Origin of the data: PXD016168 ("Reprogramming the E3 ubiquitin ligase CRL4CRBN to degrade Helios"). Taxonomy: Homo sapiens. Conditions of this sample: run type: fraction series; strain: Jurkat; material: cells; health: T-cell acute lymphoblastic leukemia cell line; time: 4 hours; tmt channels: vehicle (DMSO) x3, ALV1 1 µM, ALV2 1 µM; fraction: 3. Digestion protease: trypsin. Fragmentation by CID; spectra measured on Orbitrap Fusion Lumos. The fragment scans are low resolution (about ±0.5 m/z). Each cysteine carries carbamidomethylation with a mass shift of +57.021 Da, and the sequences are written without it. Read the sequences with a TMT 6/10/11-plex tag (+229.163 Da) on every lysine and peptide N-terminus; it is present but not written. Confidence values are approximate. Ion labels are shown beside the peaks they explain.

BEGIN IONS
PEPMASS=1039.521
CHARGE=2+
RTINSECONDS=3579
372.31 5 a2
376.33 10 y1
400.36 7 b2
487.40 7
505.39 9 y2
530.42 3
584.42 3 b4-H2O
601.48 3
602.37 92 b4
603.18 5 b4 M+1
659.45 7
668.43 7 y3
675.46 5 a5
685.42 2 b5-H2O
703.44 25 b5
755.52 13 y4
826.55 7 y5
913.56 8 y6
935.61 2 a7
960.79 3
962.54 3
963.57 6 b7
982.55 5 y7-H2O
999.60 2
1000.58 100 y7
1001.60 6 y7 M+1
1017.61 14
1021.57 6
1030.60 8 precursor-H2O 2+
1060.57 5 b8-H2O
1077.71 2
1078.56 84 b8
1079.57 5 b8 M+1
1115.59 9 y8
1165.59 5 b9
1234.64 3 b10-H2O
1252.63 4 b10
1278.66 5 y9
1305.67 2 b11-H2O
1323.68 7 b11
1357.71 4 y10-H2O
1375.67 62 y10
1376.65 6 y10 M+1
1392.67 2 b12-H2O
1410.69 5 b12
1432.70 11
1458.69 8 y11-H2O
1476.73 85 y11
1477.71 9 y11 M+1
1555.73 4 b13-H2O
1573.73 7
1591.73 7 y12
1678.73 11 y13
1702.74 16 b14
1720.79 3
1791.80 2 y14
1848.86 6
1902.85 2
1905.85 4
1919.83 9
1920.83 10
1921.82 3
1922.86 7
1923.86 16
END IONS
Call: GLSDTPYDSSASYEK
Estimated probability: 0.99
PTMs: only the fixed ones; Molecular formula: C85[13C]8H142N18[15N]2O33; Calculated monoisotopic mass: 2077.0257 Da; Explained intensity: 84%; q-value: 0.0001; Source protein: DNA-binding protein Ikaros (IKZF1, Q13422); Protein positions: 287-301; Protein's organism: Homo sapiens